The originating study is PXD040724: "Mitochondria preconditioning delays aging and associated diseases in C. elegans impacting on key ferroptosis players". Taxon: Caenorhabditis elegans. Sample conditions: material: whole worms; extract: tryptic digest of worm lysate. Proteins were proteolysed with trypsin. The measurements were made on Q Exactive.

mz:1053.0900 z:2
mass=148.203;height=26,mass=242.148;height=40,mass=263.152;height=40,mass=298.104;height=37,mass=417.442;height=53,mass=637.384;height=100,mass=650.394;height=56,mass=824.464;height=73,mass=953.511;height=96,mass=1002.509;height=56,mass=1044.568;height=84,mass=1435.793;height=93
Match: QLVETVIQQLEGAFALAFK
Confidence: about even
Measured neutral mass: 2104.165 Da
Peak identities:
ion	m/z
b2	242.148
y8	824.464
y9	953.511
parent-NH3^2+	1044.568
y13	1435.793